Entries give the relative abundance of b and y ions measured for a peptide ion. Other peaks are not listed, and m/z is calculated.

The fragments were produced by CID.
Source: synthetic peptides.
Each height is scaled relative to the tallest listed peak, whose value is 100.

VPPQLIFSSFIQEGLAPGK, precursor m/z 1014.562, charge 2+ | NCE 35
  301.19   17 [y3]
  372.22   11 [y4]
  422.24   2 [b4]
  456.76   1 [y9^2+]
  485.31   2 [y5]
  530.30   1 [y10^2+]
  535.32   9 [b5]
  542.33   7 [y6]
  617.33   1 [y12^2+]
  648.41   20 [b6]
  671.37   8 [y7]
  747.40   1 [y14^2+]
  795.48   15 [b7]
  799.43   11 [y8]
  867.97   1 [y16^2+]
  882.51   7 [b8]
  912.51   12 [y9]
  916.50   15 [y17^2+]
  965.03   100 [y18^2+]
  969.54   5 [b9]
  1059.58   10 [y10]
  1116.61   7 [b10]
  1146.62   21 [y11]
  1229.69   10 [b11]
  1233.65   23 [y12]
  1357.75   4 [b12]
  1380.72   39 [y13]
  1486.79   6 [b13]
  1493.80   16 [y14]
  1543.82   3 [b14]
  1606.88   4 [y15]
  1656.90   12 [b15]
  1727.94   38 [b16]
  1734.94   1 [y16]
  1824.99   1 [b17]
  1832.00   15 [y17]
  1882.01   1 [b18]
  1929.05   1 [y18]

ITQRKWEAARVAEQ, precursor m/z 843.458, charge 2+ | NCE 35
  276.12   1 [y2]
  343.20   1 [b3]
  347.16   1 [y3]
  437.22   1 [y8^2+]
  446.22   1 [y4]
  471.76   1 [b7^2+]
  499.30   3 [b4]
  507.28   1 [b8^2+]
  530.26   1 [y9^2+]
  594.31   1 [y10^2+]
  602.33   2 [y5]
  620.85   4 [b10^2+]
  627.39   3 [b5]
  670.38   2 [b11^2+]
  672.36   2 [y11^2+]
  673.36   3 [y6]
  705.90   4 [b12^2+]
  736.39   3 [y12^2+]
  744.40   17 [y7]
  770.42   52 [b13^2+]
  786.92   100 [y13^2+]
  813.47   8 [b6]
  873.44   4 [y8]
  942.52   14 [b7]
  1013.55   1 [b8]
  1059.52   8 [y9]
  1084.59   2 [b9]
  1187.62   9 [y10]
  1240.69   1 [b10]
  1339.76   1 [b11]
  1343.72   1 [y11]
  1410.80   1 [b12]
  1539.84   1 [b13]

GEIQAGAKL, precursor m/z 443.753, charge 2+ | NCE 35
  132.10   16 [y1]
  187.07   24 [b2]
  230.15   1 [y5^2+]
  260.20   50 [y2]
  294.18   1 [y6^2+]
  300.16   31 [b3]
  331.23   8 [y3]
  350.72   64 [y7^2+]
  378.21   100 [b8^2+]
  388.26   44 [y4]
  415.24   2 [y8^2+]
  428.21   32 [b4]
  459.29   50 [y5]
  499.25   33 [b5]
  556.27   7 [b6]
  587.35   53 [y6]
  627.31   80 [b7]
  700.44   48 [y7]
  755.40   92 [b8]
  829.48   1 [y8]

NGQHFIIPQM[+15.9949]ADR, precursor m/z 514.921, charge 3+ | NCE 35
  172.07   1 [b2]
  175.12   1 [y1]
  181.10   1 [y3^2+]
  219.10   1 [b4^2+]
  254.61   1 [y4^2+]
  290.15   1 [y2]
  300.13   1 [b3]
  318.64   1 [y5^2+]
  349.17   2 [b6^2+]
  361.18   2 [y3]
  367.17   100 [y6^2+]
  405.72   18 [b7^2+]
  423.71   7 [y7^2+]
  437.19   1 [b4]
  454.24   2 [b8^2+]
  480.25   1 [y8^2+]
  508.22   5 [y4]
  584.26   1 [b5]
  591.79   3 [b10^2+]
  622.32   1 [y10^2+]
  627.31   1 [b11^2+]
  636.28   2 [y5]
  684.82   1 [b12^2+]
  686.35   1 [y11^2+]
  697.34   9 [b6]
  714.86   1 [y12^2+]
  733.33   27 [y6]
  810.43   37 [b7]
  846.41   1 [y7]
  907.48   1 [b8]
  959.50   1 [y8]
  1035.54   1 [b9]
  1106.57   1 [y9]

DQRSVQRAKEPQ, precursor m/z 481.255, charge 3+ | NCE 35
  147.08   9 [y1]
  244.09   45 [b2]
  244.12   45 [b4^2+]
  244.13   45 [y2]
  251.14   1 [y4^2+]
  357.68   1 [b6^2+]
  373.17   3 [y3]
  400.19   15 [b3]
  435.73   10 [b7^2+]
  471.25   10 [b8^2+]
  487.23   1 [b4]
  501.27   2 [y4]
  521.79   8 [y9^2+]
  535.30   35 [b9^2+]
  572.30   5 [y5]
  586.29   14 [b5]
  599.82   100 [b10^2+]
  599.84   100 [y10^2+]
  648.34   30 [b11^2+]
  714.35   2 [b6]
  728.40   1 [y6]
  856.46   1 [y7]
  870.45   1 [b7]
  941.49   1 [b8]
  1042.56   1 [y9]